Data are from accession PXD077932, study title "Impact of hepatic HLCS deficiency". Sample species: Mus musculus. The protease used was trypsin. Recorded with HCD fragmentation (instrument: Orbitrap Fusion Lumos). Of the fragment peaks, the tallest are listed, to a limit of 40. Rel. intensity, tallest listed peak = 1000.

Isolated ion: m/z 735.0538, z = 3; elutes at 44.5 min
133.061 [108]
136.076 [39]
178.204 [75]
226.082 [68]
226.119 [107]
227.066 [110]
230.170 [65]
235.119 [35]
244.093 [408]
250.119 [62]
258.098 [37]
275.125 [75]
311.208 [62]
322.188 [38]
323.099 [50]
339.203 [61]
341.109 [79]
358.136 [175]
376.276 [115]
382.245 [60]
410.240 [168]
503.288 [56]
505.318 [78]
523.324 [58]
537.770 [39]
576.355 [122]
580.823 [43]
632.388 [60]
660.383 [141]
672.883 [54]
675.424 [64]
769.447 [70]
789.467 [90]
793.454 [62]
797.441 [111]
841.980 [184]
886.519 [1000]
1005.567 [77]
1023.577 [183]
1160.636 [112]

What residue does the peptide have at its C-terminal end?
K, that is, lysine.

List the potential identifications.
DQNYPGAIAIHHPNVAEK(tmt)
ID confidence: firm

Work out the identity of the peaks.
[(376.276, "y1"), (505.318, "y2"), (576.355, "y3"), (675.424, "y4"), (789.467, "y5"), (886.519, "y6"), (1023.577, "y7"), (1160.636, "y8"), (580.823, "y8(2+)"), (672.883, "y10(2+)"), (793.454, "y13(2+)"), (841.980, "y14(2+)"), (244.093, "b2"), (358.136, "b3"), (1005.567, "y7-H2O"), (503.288, "y7-H2O(2+)"), (226.082, "b2-H2O"), (227.066, "b2-NH3"), (341.109, "b3-NH3"), (226.119, "int. PGA"), (235.119, "int. HP"), (275.125, "int. HH"), (322.188, "int. AIH"), (339.203, "int. PGAI"), (410.240, "int. PGAIA"), (523.324, "int. PGAIAI"), (136.076, "Y immonium"), (230.170, "whole tag")]

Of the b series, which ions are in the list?
b2 and b3.

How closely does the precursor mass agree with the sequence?
+0.5 ppm, based on a calculated m/z of 735.0534.

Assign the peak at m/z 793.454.
The peak at m/z 793.454 is assigned to y13(2+), which represents the last 13 residues (GAIAIHHPNVAEK), charge 2+.